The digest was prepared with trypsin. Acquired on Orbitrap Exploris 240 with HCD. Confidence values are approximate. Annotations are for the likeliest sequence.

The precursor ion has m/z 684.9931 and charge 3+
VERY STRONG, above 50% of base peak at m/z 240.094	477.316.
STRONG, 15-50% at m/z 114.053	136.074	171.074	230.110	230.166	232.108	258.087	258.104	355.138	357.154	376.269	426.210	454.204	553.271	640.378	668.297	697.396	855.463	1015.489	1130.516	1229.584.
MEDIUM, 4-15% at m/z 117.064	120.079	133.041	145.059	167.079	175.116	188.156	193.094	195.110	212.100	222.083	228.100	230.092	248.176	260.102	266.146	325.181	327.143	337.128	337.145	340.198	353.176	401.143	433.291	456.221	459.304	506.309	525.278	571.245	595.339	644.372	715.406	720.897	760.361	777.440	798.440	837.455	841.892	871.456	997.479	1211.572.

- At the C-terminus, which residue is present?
  Lysine (K).

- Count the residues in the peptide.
  Residues: 17.

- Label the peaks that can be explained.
  b1 = 114.05, internal GS-CO = 117.06, Imm-C(cam) = 133.04, Imm-Y = 136.07, internal GS = 145.06, b2 = 171.07, internal PP = 195.11, internal PC(+57.02)-CO = 230.09, a3 = 230.11, intact tag = 230.17, internal C(+57.02)V-CO = 232.11, b3-H2O = 240.09, internal PC(+57.02) = 258.09, b3 = 258.10, internal C(+57.02)V = 260.10, y4-H2O++ = 340.20, b4-H2O = 353.18, internal PPC(+57.02) = 355.14, internal PC(+57.02)V = 357.15, y1 = 376.27, internal PPC(+57.02)V = 454.20, internal PC(+57.02)VV = 456.22, y2-H2O = 459.30, y2 = 477.32, internal PPC(+57.02)VV = 553.27, internal PC(+57.02)VVD = 571.25, y3 = 640.38, internal PPC(+57.02)VVD = 668.30, y4 = 697.40, y5 = 798.44, y6-H2O = 837.46, y13++ = 841.89, y6 = 855.46, y7-H2O = 997.48, y7 = 1015.49, y8 = 1130.52, y9-H2O = 1211.57, y9 = 1229.58

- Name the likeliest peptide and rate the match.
  1. (+42.01)-AGSLPPC(+57.02)VVDC(+57.02)GTGYTK(+229.16), 0.99